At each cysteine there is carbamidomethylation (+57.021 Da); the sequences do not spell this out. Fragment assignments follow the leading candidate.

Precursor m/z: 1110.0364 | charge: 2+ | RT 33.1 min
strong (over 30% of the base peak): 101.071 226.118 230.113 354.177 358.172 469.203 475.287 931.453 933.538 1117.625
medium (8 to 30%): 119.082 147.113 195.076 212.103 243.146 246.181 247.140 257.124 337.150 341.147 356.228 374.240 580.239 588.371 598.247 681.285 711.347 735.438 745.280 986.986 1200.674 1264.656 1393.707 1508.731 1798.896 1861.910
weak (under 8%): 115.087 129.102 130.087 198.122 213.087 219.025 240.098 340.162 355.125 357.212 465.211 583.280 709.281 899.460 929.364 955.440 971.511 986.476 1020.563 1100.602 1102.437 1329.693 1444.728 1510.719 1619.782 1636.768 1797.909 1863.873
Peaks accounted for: 147.113 = y1 +K, 246.181 = y2 +V, 374.240 = y3 +Q, 475.287 = y4 +T, 588.371 = y5 +L, 735.438 = y6 +F, 933.538 = y8 +PT, 1020.563 = y9 +S, 1117.625 = y10 +P, 1264.656 = y11 +M[Oxidation], 1393.707 = y12 +E, 1508.731 = y13 +D, 1861.910 = y16 +PQQ, 931.453 = y16(2+), 230.113 = b2 +TQ, 358.172 = b3 +Q, 583.280 = b5 +PQ, 711.347 = b6 +Q, 1102.437 = b9 +DEM[Oxidation], 129.102 = y1-H2O, 130.087 = y1-NH3, 356.228 = y3-H2O, 357.212 = y3-NH3, 1100.602 = y10-NH3, 1444.728 = y13-CH4SO, 1797.909 = y16-CH4SO, 899.460 = y16-CH4SO(2+), 986.476 = y17-H2O(2+), 212.103 = b2-H2O, 213.087 = b2-NH3, 340.162 = b3-H2O, 341.147 = b3-NH3, 198.122 = int QP-CO, 226.118 = int QP, 257.124 = int QQ, 354.177 = int QQP, 469.203 = int PQQD, 598.247 = int PQQDE, 745.280 = int PQQDEM[Oxidation], 101.071 = Imm-Q, 986.986 = y17-H2O(2+) M+1
Proposed sequence: TQQPQQDEM[Oxidation]PSPTFLTQVK 0.99
Mods: oxidation on M9
Elemental formula: C95H151N25O34S
Precursor error: +0.3 ppm
Share of listed intensity explained: 82%
Backbone bonds with an ion: 15 of 18
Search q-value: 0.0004
Source protein: Apolipoprotein C-II (APOC2, P02655)
Position in protein: 23-41
Organism: Homo sapiens
Precursor neutral mass: 2218.058 Da
Peptide ends: one end was not made by the enzyme

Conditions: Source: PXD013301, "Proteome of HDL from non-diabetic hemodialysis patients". organism=Homo sapiens. Protein digestion was performed with trypsin. The mass spectrometer used for acquisition was Q Exactive.